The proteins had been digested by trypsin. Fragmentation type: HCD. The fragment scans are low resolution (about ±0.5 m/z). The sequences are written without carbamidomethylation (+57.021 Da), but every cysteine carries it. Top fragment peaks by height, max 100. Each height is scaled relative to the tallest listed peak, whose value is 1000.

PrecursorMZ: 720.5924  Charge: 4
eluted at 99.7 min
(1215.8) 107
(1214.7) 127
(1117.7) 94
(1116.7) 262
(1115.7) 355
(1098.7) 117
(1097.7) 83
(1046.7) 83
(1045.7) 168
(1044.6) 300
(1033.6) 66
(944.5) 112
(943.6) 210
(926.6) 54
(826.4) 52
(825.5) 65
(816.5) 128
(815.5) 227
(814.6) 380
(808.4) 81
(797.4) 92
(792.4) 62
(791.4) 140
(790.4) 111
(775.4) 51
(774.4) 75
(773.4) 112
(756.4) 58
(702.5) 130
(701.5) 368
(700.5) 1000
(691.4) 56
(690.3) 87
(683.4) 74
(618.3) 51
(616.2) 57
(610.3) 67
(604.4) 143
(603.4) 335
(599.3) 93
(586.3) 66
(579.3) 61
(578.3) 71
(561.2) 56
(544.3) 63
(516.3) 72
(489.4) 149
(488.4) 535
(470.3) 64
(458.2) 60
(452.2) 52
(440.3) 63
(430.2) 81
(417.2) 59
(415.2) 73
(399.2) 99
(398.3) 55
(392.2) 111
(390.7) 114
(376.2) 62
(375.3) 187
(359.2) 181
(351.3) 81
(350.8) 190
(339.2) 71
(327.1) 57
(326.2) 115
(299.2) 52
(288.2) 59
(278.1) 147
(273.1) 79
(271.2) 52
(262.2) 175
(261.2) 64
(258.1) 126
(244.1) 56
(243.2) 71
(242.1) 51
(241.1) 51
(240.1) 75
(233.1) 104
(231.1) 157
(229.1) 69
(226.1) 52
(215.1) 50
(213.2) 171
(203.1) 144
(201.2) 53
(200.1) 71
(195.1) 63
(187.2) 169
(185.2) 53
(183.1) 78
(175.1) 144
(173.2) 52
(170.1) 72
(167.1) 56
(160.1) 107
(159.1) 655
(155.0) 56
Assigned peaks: y1 = 175.1, y2 = 262.2, y3 = 375.3, y4 = 488.4, y5 = 603.4, y6 = 700.5, y6^2 = 350.8, y7 = 814.6, y8 = 943.6, y9 = 1044.6, y10 = 1115.7, y11 = 1214.7, b2 = 278.1, b3 = 392.2, b4 = 578.3, b6 = 808.4, y4-18 = 470.3, y5-17 = 586.3, y6-17 = 683.4, y7-17 = 797.4, y8-17 = 926.6, y10-18 = 1097.7, b2-17 = 261.2, b5-17 = 690.3, b6-18 = 790.4, b6-17 = 791.4, imm W = 159.1, y3 13C = 376.2, y4 13C = 489.4, y5 13C = 604.4, y6 13C = 701.5, b6-17 13C = 792.4, y7 13C = 815.5, y8 13C = 944.5, y9 13C = 1045.7, y10 13C = 1116.7, y11 13C = 1215.8
Putative peptide: YNNWETIEAWTEQVATENPDLISR
How sure: secure
Molecular formula: C127H187N33O44; Calculated monoisotopic mass: 2878.3410 Da; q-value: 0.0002; Measured neutral mass: 2878.340 Da; Residues the ladder does not order: Y1-N2, E5-T6, I7-Q13